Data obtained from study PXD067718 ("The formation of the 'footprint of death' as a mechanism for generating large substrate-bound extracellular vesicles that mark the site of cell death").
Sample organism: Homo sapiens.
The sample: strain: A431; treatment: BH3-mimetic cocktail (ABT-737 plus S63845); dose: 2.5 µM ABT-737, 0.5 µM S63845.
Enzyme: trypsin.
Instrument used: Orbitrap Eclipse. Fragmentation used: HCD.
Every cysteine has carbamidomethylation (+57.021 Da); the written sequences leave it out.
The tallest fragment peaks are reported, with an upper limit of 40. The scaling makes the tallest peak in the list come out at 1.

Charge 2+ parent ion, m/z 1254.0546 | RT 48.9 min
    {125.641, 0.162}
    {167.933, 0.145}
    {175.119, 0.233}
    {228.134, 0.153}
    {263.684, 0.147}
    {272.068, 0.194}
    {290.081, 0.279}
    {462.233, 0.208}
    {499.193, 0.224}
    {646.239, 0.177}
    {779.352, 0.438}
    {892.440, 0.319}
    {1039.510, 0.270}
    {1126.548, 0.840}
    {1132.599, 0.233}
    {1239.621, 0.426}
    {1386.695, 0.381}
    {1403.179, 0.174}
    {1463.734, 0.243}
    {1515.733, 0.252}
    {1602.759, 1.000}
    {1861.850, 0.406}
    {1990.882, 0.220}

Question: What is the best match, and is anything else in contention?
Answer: ECVQECVSEFISFITSEASER 99%

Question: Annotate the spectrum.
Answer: 175.119: y1; 228.134: int VQ; 272.068: b2-H2O; 290.081: b2; 462.233: y4; 499.193: b4-H2O; 646.239: b5; 779.352: y7; 892.440: y8; 1039.510: y9; 1126.548: y10; 1239.621: y11; 1386.695: y12; 1515.733: y13; 1602.759: y14; 1861.850: y16; 1990.882: y17

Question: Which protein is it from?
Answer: Nuclear transcription factor Y subunit beta (NFYB, P25208), residues 84 to 104.